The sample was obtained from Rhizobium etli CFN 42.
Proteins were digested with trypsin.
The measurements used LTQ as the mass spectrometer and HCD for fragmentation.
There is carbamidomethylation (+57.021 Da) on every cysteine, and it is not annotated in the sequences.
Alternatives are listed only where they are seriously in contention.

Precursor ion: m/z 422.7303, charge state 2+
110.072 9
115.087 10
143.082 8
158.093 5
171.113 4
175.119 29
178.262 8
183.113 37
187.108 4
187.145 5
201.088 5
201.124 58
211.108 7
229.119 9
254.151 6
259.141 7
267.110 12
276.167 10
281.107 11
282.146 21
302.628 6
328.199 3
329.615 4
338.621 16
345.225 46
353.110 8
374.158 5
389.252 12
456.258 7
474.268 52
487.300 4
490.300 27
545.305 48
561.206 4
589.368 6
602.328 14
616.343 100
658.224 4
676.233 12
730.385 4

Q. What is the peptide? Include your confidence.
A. EVAAEGIR - fairly high, 95%; else EVAAEGLR - very low, 5%

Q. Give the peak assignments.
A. 175.119 is y1 | 345.225 is y3 | 474.268 is y4 | 545.305 is y5 | 616.343 is y6 | 229.119 is b2 | 158.093 is y1-NH3 | 328.199 is y3-NH3 | 456.258 is y4-H2O | 211.108 is b2-H2O | 282.146 is b3-H2O | 201.124 is a2 | 115.087 is internal AA-CO | 143.082 is internal AA | 171.113 is internal VA | 201.088 is internal AE

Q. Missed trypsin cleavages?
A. The peptide contains none.

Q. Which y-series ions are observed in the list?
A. y1, y3, y4, y5 and y6.